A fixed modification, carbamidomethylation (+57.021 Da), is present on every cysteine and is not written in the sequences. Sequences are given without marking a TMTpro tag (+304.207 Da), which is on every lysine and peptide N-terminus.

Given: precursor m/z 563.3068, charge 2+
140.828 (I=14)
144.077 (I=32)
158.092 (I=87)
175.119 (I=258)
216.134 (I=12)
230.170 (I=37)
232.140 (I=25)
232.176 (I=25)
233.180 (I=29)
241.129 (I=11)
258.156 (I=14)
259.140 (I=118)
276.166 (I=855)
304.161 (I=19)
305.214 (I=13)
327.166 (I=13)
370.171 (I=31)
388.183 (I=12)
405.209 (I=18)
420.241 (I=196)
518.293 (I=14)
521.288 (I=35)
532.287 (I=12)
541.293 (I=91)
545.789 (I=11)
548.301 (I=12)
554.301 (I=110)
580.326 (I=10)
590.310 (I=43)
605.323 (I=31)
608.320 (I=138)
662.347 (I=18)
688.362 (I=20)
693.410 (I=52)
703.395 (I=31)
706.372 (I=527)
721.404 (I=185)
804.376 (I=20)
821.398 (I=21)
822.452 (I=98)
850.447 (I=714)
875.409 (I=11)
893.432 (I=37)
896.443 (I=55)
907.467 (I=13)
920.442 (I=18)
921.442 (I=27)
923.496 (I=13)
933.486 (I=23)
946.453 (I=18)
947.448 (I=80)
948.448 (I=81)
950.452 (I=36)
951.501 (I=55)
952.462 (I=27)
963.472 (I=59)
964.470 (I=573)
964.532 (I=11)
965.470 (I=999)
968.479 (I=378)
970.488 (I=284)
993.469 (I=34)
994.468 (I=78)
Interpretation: DTSLETR (confidence 99%)
Modifications: only the fixed ones
Theoretical neutral mass: 1124.5998 Da
Precursor error: -0.7 ppm
Protein match: Bifunctional purine biosynthesis protein ATIC (Atic, Q9CWJ9)
Organism: Mus musculus
Interpreted peaks: {"y1-NH3": 158.092, "y1": 175.119, "y2-H2O": 258.156, "y2-NH3": 259.140, "y2": 276.166, "tag ion": 305.214, "y3-NH3": 388.183, "y3": 405.209, "b1": 420.241, "y4": 518.293, "b2": 521.288, "parent-H2O 2+": 554.301, "a3": 580.326, "b3-H2O": 590.310, "y5": 605.323, "b3": 608.320, "y6-H2O": 688.362, "a4": 693.410, "b4-H2O": 703.395, "y6": 706.372, "b4": 721.404, "a5": 822.452, "b5": 850.447, "a6": 923.496, "b6-H2O": 933.486, "b6": 951.501}

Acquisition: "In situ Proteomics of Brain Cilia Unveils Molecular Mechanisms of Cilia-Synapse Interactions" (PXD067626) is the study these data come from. Taxon: Mus musculus. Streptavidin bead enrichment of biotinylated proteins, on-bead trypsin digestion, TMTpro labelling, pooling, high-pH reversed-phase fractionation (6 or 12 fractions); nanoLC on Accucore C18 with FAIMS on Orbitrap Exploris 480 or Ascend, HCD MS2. Conditions of this sample: extract: streptavidin-enriched biotinylated proteins; fraction: fraction 1. Cleaved with trypsin. Method used for fragmentation: HCD.